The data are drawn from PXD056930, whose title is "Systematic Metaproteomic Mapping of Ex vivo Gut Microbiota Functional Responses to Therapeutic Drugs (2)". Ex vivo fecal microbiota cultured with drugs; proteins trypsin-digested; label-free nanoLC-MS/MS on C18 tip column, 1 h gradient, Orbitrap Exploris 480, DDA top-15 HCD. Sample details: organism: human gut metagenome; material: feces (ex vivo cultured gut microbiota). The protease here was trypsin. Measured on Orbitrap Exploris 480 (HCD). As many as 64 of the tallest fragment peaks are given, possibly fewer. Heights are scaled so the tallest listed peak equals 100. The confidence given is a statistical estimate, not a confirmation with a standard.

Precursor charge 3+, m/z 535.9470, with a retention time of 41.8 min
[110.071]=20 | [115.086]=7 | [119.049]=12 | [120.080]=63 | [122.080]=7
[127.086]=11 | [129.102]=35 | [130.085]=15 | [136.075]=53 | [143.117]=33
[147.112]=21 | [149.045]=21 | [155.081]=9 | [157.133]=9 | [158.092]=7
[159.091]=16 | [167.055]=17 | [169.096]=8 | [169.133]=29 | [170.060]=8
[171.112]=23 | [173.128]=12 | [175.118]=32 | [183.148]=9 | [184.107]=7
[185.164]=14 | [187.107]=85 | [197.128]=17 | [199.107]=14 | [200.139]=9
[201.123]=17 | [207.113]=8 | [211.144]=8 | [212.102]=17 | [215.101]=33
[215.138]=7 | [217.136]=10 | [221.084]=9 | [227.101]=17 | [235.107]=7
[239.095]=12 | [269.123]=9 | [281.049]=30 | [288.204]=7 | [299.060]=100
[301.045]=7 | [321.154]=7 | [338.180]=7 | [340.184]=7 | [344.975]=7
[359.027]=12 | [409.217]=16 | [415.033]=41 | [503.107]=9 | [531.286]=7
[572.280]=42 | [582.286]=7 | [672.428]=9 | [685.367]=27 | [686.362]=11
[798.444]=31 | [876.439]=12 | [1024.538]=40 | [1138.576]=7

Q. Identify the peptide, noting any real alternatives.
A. DVVGPNPELIYAYR
Reliability: firm, 99%
Other candidates: -

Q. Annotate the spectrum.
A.
175.118	y1 +R
338.180	y2 +Y
409.217	y3 +A
572.280	y4 +Y
685.367	y5 +I
798.444	y6 +L
1024.538	y8 +PE
1138.576	y9 +N
215.101	b2 +DV
582.286	b6
158.092	y1-NH3
321.154	y2-NH3
187.107	a2
269.123	internal GPN
340.184	internal PEL
136.075	imm. Y